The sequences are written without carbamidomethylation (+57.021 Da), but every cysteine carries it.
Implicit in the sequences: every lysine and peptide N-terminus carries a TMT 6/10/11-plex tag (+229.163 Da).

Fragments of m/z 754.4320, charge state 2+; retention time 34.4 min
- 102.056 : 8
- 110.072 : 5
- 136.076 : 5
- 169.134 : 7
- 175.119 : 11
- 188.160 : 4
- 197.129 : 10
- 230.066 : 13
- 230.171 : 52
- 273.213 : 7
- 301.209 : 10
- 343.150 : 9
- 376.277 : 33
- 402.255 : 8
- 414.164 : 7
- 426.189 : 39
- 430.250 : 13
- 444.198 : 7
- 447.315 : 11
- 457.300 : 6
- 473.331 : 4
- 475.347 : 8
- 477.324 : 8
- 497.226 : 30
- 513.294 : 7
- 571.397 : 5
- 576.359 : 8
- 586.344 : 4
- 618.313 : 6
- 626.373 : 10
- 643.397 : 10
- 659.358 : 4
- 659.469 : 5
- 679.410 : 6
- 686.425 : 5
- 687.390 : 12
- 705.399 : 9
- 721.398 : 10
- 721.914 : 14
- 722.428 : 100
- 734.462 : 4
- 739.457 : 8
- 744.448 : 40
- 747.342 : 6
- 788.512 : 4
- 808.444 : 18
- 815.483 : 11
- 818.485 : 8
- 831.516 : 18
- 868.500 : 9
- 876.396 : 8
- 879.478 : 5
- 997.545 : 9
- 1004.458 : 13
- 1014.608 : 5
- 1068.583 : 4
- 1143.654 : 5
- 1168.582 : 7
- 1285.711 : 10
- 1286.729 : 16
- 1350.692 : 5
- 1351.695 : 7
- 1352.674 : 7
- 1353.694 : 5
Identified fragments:
102.06 → E immonium
230.17 → tag ion
273.21 → a1+
301.21 → b1+
376.28 → y1+
402.26 → a2+
430.25 → b2+
447.32 → y2+
576.36 → y3+
626.37 → b4-CH4SO+
687.39 → y4-H2O+
705.40 → y4+
722.43 → parent-CH4SO++
739.46 → b5-CH4SO+
818.49 → y5+
868.50 → b6-CH4SO+
997.55 → b7-CH4SO+
1014.61 → y7-CH4SO+
1068.58 → b8-CH4SO+
1143.65 → y8-CH4SO+
Proposed sequence: AEM(ox)LLEEAK
Confidence in the match: 90%
Runners-up: none
Formula: C60[13C]8H116N12[15N]2O21S | Calculated monoisotopic mass: 1506.8369 Da | Precursor error: +8.3 ppm | Explained intensity: 43% | Bond coverage: 7 of 8 | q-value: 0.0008 | Neutral mass: 1506.849 Da

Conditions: Derived from Homo sapiens. Conditions of this sample: run type: fraction series; material: synovial tissue; mixed groups: rheumatoid arthritis pools and osteoarthritis pools; extract: high pH reversed-phase peptide fraction. Proteins were digested with trypsin. Acquired on Q Exactive with HCD.